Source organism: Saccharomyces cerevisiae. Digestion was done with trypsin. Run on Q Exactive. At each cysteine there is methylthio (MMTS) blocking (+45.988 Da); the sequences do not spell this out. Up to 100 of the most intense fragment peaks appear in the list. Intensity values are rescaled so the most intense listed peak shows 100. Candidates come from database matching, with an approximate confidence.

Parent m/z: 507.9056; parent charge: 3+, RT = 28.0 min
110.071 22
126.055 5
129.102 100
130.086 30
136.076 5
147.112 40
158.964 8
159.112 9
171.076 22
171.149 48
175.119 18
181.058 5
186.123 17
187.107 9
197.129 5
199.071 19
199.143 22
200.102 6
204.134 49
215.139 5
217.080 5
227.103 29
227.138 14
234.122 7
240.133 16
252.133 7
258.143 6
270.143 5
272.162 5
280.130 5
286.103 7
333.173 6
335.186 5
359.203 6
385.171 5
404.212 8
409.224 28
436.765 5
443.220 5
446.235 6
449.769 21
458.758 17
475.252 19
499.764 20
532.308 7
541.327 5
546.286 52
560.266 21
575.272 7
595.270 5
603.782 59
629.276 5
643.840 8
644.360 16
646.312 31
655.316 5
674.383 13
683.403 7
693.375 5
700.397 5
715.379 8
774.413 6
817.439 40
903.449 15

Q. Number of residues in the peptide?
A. 14 residues long.

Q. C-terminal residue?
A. Lysine, symbol K.

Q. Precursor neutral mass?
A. 1520.695 Da [(m/z − 1.00728) × 3].

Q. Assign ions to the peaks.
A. y1 +K = 147.112 | y4 +NNA = 446.235 | y5 +E = 575.272 | y6 +A = 646.312 | y7 +K = 774.413 | y8 +E = 903.449 | y10^2 +SE = 560.266 | y11^2 +S = 603.782 | b2 +ES = 217.080 | y1-H2O = 129.102 | y1-NH3 = 130.086 | y8-H2O^2 = 443.220 | y11-NH3^2 = 595.270 | b2-H2O = 199.071 | b4-H2O = 385.171

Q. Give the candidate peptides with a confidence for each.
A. ESVSSEEKAENNAK
Chance of being right: 99%

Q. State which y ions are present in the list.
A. y1, y4, y5, y6, y7, y8, y10 and y11.

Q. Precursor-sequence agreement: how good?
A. Taking 507.9058 as the calculated m/z, the error equals -0.3 ppm.